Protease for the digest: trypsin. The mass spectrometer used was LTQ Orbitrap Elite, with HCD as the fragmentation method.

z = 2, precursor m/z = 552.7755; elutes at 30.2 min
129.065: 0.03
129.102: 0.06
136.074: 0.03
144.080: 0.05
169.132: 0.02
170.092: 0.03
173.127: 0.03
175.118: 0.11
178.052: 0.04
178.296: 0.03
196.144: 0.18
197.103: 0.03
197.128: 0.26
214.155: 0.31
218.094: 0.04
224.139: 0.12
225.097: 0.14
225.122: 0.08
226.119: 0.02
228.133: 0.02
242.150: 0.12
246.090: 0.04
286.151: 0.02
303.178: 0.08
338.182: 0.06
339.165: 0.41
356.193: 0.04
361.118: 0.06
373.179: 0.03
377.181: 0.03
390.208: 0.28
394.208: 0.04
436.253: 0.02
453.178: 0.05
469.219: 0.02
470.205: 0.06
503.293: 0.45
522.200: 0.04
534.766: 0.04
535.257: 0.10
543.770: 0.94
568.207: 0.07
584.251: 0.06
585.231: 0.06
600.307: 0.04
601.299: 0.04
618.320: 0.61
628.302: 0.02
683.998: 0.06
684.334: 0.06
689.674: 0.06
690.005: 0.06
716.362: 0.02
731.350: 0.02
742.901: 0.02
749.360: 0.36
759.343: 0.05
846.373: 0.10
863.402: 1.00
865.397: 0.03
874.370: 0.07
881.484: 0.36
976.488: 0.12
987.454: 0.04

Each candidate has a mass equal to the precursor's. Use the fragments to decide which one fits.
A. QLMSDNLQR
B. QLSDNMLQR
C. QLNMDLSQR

C, that is, QLNMDLSQR. Matching the b and y ions to the spectrum gives 5 for A, 5 for B and 10 for C.

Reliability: secure, 99%
Peak annotations: 175.118 is y1 | 214.155 is a2 | 218.094 is NM-CO internal | 224.139 is b2-H2O | 225.122 is b2-NH3 | 228.133 is LN internal | 242.150 is b2 | 246.090 is NM internal | 286.151 is y2-NH3 | 303.178 is y2 | 338.182 is b3-H2O | 339.165 is b3-NH3 | 356.193 is b3 | 361.118 is NMD internal | 373.179 is y3-NH3 | 390.208 is y3 | 469.219 is b4-H2O | 470.205 is b4-NH3 | 503.293 is y4 | 543.770 is precursor-H2O^2 | 584.251 is b5-H2O | 585.231 is b5-NH3 | 600.307 is y5-H2O | 601.299 is y5-NH3 | 618.320 is y5 | 731.350 is y6-H2O | 749.360 is y6 | 846.373 is y7-NH3 | 863.402 is y7 | 976.488 is y8